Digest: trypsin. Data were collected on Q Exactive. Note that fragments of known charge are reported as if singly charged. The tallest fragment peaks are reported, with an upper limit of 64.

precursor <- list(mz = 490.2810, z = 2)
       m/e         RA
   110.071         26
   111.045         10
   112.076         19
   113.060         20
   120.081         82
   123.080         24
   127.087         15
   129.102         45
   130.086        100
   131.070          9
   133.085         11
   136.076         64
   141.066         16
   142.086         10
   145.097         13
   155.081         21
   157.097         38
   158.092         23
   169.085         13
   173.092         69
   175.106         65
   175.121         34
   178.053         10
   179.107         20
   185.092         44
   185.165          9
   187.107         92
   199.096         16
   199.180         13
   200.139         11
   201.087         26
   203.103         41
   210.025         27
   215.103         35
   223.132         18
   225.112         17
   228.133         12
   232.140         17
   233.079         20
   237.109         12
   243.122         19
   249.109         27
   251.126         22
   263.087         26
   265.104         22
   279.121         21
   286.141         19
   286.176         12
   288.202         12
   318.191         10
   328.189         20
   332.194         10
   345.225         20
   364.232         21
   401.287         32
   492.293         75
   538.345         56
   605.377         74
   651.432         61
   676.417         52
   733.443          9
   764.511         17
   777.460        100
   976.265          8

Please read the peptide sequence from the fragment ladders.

The neutral mass calculated from the precursor m/z 490.2810 and charge 2+ is 978.547 Da.

y series, read from the C-terminus, starting from water plus a proton (19.018):
y1 175.121: +156.103 = R
y2 232.140: +57.019 = G
y3 345.225: +113.085 = L/I
y4 492.293: +147.068 = F
y5 605.377: +113.084 = L/I
y6 676.417: +71.040 = A
y7 777.460: +101.043 = T
Between the last y ion and the whole peptide (MH+): 202.09 = tentatively A + M, or T + T, order unknown

From these steps alone: [202.09 Da]TALFLGR. Mass does not tell L from I, so L stands for either.

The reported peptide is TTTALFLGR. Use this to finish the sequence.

202.09: TT, 202.095 by calculation
Its calculated mass is 978.550 Da, and the precursor gives 978.547.

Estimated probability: 99%
Interpreted peaks: F immonium at 120.081 | y1-NH3+ at 158.092 | a2+ at 175.106 | y1+ at 175.121 | b2-H2O+ at 185.092 | b2+ at 203.103 | y2+ at 232.140 | b3-H2O+ at 286.141 | int TAL at 286.176 | int ALF at 332.194 | y3+ at 345.225 | y4+ at 492.293 | y5+ at 605.377 | y6+ at 676.417 | y7+ at 777.460